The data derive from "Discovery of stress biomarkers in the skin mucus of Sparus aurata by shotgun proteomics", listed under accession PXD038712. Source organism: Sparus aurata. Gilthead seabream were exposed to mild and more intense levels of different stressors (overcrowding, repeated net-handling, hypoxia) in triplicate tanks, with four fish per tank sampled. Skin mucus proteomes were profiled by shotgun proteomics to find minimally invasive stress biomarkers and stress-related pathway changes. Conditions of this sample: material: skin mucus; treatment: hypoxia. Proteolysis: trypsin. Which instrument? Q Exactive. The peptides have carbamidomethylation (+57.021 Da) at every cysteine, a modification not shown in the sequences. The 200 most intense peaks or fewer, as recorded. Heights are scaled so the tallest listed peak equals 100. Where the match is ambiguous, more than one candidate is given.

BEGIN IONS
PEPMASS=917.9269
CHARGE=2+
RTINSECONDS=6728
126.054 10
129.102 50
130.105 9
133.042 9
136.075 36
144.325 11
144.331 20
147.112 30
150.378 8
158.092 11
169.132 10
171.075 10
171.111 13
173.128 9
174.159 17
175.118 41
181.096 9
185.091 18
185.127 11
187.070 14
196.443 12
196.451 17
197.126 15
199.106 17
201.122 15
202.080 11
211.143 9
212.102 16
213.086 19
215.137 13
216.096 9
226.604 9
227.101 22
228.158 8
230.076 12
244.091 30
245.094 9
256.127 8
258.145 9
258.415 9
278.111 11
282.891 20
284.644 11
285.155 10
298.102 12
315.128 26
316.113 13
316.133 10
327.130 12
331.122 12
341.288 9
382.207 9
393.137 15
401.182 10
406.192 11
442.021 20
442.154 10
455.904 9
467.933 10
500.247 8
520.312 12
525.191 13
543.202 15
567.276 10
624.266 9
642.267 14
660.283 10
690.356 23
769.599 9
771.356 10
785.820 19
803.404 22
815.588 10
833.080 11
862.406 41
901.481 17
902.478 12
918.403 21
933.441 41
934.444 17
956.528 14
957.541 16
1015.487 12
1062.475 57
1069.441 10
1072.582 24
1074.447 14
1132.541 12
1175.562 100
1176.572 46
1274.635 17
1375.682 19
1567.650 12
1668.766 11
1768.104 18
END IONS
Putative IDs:
* SGGEETVLEAGDCILER (prob. 99%)
Modified residues: only the fixed ones; Chemical formula: C74H123N21O31S; Cleavages seen: 10 of 16; Protein match: Uncharacterized protein (myo9b, A0A671YW49); Species: Sparus aurata; Precursor neutral mass: 1833.839 Da; Order taken from the database: S1-G3, G11-D12, C13-E16
Identified fragments: 133.042: C(cam) immonium | 158.092: y(1)-NH3 | 175.118: y(1) | 202.080: b(3) | 244.091: int GGE | 245.094: int GGE isotope | 298.102: int GEE-H2O | 316.113: int GEE | 331.122: b(4) | 442.154: b(5)-H2O | 543.202: b(6)-H2O | 642.267: b(7)-H2O | 660.283: b(7) | 690.356: y(5) | 862.406: y(7) | 933.441: y(8) | 934.444: y(8) isotope | 1062.475: y(9) | 1175.562: y(10) | 1176.572: y(10) isotope | 1274.635: y(11) | 1375.682: y(12)